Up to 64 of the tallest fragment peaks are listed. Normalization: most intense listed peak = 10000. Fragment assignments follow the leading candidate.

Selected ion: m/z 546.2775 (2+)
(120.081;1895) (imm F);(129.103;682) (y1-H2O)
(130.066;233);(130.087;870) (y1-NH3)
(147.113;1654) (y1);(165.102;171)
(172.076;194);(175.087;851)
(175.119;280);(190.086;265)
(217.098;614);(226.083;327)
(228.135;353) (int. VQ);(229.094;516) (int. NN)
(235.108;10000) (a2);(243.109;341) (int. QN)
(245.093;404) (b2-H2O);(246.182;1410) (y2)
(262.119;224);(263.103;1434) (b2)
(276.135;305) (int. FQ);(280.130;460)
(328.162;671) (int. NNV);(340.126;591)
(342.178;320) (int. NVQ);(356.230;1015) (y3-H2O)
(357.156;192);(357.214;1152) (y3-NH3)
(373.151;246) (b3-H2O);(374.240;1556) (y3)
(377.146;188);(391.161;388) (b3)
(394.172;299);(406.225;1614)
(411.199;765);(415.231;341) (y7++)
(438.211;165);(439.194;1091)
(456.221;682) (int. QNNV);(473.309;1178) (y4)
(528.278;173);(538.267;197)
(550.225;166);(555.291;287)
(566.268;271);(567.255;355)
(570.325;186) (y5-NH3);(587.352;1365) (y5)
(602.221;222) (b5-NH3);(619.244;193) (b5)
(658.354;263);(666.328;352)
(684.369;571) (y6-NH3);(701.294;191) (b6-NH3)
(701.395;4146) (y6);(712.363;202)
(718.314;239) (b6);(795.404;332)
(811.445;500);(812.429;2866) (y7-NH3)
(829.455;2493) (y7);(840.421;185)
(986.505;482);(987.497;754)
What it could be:
1) DFQNNVQVK, probability 99%
Modified residues: none
Formula: C47H74N14O16
Theoretical neutral mass: 1090.5407 Da
Error: -0.3 ppm
From protein: Protein OS-9 (OS9, Q13438)
Position in protein: 349-357
Measured neutral mass: 1090.540 Da
Order not fixed by the main ion series: D1-F2

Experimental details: The sample was sourced from Homo sapiens. For these spectra the fragmentation method was HCD.